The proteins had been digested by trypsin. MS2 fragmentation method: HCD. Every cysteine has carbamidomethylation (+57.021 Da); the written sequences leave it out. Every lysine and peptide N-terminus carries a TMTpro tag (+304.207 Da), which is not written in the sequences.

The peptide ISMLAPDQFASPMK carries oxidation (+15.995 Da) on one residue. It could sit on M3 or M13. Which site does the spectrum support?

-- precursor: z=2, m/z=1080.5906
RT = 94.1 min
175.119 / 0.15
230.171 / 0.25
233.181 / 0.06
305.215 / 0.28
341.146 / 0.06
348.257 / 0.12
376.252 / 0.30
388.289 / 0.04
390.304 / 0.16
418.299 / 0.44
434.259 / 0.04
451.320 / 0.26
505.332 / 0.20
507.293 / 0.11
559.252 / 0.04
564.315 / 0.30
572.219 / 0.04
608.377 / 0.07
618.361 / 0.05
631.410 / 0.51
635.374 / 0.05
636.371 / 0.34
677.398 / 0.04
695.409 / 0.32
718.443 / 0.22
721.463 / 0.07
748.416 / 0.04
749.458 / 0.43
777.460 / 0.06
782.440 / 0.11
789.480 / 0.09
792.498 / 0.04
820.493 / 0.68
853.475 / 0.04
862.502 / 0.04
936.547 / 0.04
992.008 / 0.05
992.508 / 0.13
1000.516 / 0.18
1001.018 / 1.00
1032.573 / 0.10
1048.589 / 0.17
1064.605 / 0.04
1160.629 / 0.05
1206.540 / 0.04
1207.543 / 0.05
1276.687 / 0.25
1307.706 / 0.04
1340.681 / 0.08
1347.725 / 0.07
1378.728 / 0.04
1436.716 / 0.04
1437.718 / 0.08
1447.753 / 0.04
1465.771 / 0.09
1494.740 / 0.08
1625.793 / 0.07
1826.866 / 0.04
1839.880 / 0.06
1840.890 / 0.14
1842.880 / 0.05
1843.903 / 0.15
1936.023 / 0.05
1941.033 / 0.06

The signal assigned to b(3) at 636.371, b(4) at 749.458 and b(5) at 820.493 is compatible with M13 and not with M3. The site is M13: ISMLAPDQFASPM[Oxidation]K.

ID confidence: confident
Fragment matches: 451.32 y(1), 695.41 y(3), 782.44 y(4), 853.48 y(5), 1340.68 y(9), 418.30 b(1), 505.33 b(2), 636.37 b(3), 749.46 b(4), 820.49 b(5), 1032.57 b(7), 1160.63 b(8), 1307.71 b(9), 1378.73 b(10), 1465.77 b(11), 631.41 y(3)-CH4SO, 677.40 y(3)-H2O, 718.44 y(4)-CH4SO, 789.48 y(5)-CH4SO, 936.55 y(6)-CH4SO, 1064.61 y(7)-CH4SO, 1276.69 y(9)-CH4SO, 1347.73 y(10)-CH4SO, 618.36 b(3)-H2O, 1447.75 b(11)-H2O, 390.30 a(1), 608.38 a(3), 721.46 a(4), 792.50 a(5), 1048.59 parent-CH4SO²⁺, 341.15 int(PDQ), 559.25 int(PDQFA), 305.22 whole tag